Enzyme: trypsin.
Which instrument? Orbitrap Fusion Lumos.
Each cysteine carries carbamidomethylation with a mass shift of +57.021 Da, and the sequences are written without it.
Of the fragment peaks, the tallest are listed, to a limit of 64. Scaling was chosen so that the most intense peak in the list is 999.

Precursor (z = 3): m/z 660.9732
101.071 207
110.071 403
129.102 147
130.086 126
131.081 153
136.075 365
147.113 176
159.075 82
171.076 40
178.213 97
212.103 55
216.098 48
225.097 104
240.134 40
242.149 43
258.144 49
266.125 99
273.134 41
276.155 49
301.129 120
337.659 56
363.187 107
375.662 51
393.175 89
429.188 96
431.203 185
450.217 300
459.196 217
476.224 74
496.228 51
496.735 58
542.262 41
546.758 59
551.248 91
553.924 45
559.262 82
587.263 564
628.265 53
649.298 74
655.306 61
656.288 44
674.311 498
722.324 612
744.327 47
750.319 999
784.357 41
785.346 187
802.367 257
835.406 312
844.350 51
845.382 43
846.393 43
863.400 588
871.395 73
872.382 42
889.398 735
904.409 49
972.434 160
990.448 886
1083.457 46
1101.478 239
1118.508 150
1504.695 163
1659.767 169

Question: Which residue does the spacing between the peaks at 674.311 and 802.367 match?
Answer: Gap: 128.056 | Match: glutamine (Q) | Residue mass: 128.059

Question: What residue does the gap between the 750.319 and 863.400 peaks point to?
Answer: Delta = 113.081; match: leucine or isoleucine (L/I) (residue mass 113.084).

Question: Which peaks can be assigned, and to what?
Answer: y1 +K at 147.113, y2 +E at 276.155, y3 +S at 363.187, y4 +S at 450.217, y6 +SH at 674.311, y6^2 at 337.659, y7 +Q at 802.367, y8 +S at 889.398, y9 +T at 990.448, y10 +Q at 1118.508, y14 at 1659.767, y14^3 at 553.924, b2 +SA at 159.075, b4 +YH at 459.196, b5 +Q at 587.263, b6 +Y at 750.319, b6^2 at 375.662, b7 +L at 863.400, b8^2 +Q at 496.228, b9^2 +T at 546.758, y1-18 at 129.102, y1-17 at 130.086, y2-18 at 258.144, y7-18 at 784.357, y7-17 at 785.346, y7-17^2 at 393.175, y8-18 at 871.395, y8-17 at 872.382, y9-18 at 972.434, y10-17 at 1101.478, y10-17^2 at 551.248, y13-18 at 1504.695, b7-18 at 845.382, a2 at 131.081, a4 at 431.203, a5 at 559.262, a6 at 722.324, a7 at 835.406, p-17^3 at 655.306, internal-SQ at 216.098, internal-SH at 225.097, internal-LQ at 242.149, internal-HQ at 266.125, internal-YH-28 at 273.134, internal-YH at 301.129, internal-YHQ at 429.188, imm. Q at 101.071, imm. H at 110.071, imm. Y at 136.075

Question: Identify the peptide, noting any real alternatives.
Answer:
1. SAYHQYLQTSQSHSSEK (prob. 0.99)